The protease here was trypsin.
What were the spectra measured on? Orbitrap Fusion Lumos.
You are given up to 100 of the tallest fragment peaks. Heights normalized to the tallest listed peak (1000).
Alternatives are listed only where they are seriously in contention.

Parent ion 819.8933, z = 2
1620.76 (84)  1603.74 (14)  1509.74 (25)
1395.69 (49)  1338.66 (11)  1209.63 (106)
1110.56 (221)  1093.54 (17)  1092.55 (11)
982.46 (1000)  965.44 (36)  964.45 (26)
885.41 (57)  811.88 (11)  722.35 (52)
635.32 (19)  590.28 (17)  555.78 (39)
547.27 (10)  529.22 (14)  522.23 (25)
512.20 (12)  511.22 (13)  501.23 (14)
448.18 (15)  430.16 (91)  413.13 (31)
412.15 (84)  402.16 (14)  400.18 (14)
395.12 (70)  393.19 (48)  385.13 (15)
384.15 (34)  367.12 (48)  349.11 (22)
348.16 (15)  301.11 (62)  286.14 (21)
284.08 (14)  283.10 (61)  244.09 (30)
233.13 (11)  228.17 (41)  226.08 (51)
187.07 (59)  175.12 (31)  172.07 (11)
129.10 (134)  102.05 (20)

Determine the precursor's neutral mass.
1637.772 Da, found by subtracting 1.00728 from the m/z and multiplying the difference by 2.

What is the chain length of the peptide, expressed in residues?
14 amino acid residues.

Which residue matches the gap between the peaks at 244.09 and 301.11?
The spacing comes out at 57.02. That corresponds to glycine (G), residue mass 57.02.

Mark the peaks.
175.12 y1 +R | 393.19 y3 +MS | 522.23 y4 +E | 635.32 y5 +I | 722.35 y6 +S | 885.41 y7 +Y | 982.46 y8 +P | 1110.56 y9 +K | 555.78 y9++ | 1209.63 y10 +V | 1338.66 y11 +E | 1395.69 y12 +G | 1509.74 y13 +N | 244.09 b2 +EN | 301.11 b3 +G | 430.16 b4 +E | 529.22 b5 +V | 964.45 y8-H2O | 965.44 y8-NH3 | 1092.55 y9-H2O | 1093.54 y9-NH3 | 547.27 y9-NH3++ | 226.08 b2-H2O | 283.10 b3-H2O | 412.15 b4-H2O | 413.13 b4-NH3 | 511.22 b5-H2O | 512.20 b5-NH3 | 102.05 a1 | 402.16 a4 | 501.23 a5 | 172.07 NG internal | 187.07 GE internal | 228.17 VK internal | 286.14 GEV internal | 348.16 PYS internal | 400.18 NGEV internal | 590.28 PYSIE internal

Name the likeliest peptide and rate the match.
1. ENGEVKPYSIEMSR (confidence 0.99)